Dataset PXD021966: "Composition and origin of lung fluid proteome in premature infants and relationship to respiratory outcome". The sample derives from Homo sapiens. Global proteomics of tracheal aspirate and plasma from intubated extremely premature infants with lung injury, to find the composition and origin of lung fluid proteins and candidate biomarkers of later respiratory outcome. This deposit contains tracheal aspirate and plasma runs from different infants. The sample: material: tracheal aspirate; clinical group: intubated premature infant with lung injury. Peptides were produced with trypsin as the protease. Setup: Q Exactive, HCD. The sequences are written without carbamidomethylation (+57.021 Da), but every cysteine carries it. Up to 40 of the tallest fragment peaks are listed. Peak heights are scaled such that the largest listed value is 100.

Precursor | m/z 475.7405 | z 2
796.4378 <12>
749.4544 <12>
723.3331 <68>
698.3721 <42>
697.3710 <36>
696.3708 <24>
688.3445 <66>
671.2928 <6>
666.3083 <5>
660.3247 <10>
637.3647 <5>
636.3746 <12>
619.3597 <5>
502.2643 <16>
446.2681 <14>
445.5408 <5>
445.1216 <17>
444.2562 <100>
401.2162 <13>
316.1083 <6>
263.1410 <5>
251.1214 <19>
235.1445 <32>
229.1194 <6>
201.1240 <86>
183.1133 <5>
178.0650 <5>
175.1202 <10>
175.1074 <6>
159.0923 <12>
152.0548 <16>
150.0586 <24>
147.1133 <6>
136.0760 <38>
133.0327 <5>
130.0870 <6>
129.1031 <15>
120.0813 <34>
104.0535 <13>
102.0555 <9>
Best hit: VYWTPER (confidence 95%)
PTMs: none
Elemental formula: C45H63N11O12
Monoisotopic mass: 949.4658 Da
Precursor mass error: +0.7 ppm
Share of listed intensity explained: 25%
Bonds covered: 4 of 6
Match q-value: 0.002
Specificity: one end was not made by the enzyme
Order not shown by the fragments: V1-Y2, P5-E6
Fragment annotation:
y(1) +R: 175.1202
y(3) +PE: 401.2162
y(4) +T: 502.2643
y(5) +W: 688.3445
b(2) +VY: 263.1410
a(2): 235.1445
imm. E: 102.0555
imm. Y: 136.0760
imm. W: 159.0923